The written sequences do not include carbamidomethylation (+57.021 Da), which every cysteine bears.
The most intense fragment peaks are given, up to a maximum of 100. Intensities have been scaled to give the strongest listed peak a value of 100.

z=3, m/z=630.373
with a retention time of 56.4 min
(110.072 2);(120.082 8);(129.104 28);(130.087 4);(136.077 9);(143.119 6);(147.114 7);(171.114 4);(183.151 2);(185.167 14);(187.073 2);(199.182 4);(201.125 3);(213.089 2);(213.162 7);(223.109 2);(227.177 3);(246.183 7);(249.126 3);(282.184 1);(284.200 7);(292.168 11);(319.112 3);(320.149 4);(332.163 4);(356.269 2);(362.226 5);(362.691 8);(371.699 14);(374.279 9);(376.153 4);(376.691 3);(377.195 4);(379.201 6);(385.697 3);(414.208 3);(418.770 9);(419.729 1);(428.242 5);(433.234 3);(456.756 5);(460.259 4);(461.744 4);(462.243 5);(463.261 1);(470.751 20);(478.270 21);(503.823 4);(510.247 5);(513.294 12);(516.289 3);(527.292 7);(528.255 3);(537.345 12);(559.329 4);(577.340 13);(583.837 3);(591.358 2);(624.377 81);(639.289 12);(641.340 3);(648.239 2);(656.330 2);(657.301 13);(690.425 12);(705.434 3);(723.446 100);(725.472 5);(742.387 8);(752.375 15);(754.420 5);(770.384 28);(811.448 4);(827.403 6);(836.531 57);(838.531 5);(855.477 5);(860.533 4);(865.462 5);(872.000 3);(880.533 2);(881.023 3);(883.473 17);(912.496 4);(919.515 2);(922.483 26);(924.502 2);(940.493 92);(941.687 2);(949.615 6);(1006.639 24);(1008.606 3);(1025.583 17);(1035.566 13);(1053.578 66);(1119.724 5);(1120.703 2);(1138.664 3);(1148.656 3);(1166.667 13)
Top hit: EGANREILGIIVSYKVK, probability 99%
Mods: none; Molecular formula: C85H145N23O25; Calculated monoisotopic mass: 1888.0782 Da; Share of listed intensity explained: 83%; Backbone bonds with an ion: 14 of 16; Protein's organism: Homo sapiens; Neutral mass: 1888.097 Da; Order not shown by the fragments: A3-R5
What each peak is:
y1: 147.114
y2: 246.183
y3: 374.279
y4: 537.345
y5: 624.377
y6: 723.446
y6++: 362.226
y7: 836.531
y7++: 418.770
y8: 949.615
y9: 1006.639
y9++: 503.823
y10: 1119.724
y16++: 880.533
b2: 187.073
b5: 528.255
b6: 657.301
b7: 770.384
b7++: 385.697
b8: 883.473
b9: 940.493
b9++: 470.751
b10: 1053.578
b10++: 527.292
b11: 1166.667
b11++: 583.837
b16++: 872.000
y1-H2O: 129.104
y1-NH3: 130.087
y3-H2O: 356.269
y6-H2O: 705.434
b5-H2O: 510.247
b6-H2O: 639.289
b6-H2O++: 320.149
b7-H2O: 752.375
b7-H2O++: 376.691
b8-H2O: 865.462
b8-H2O++: 433.234
b9-H2O: 922.483
b9-H2O++: 461.744
b10-H2O: 1035.566
b11-H2O: 1148.656
a7: 742.387
a8: 855.477
a9: 912.496
a10: 1025.583
a11: 1138.664
int(LG-CO): 143.119
int(LG): 171.114
int(IV-CO): 185.167
int(IL-CO): 199.182
int(IV): 213.162
int(IL): 227.177
int(ILG): 284.200
int(YK): 292.168
int(SYK): 379.201
int(IVSY): 463.261
int(VSYK): 478.270
imm(Y): 136.077
b9-H2O++ isotope: 462.243

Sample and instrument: The analysed material came from Homo sapiens. Protein digestion was performed with trypsin. Frag. method: HCD.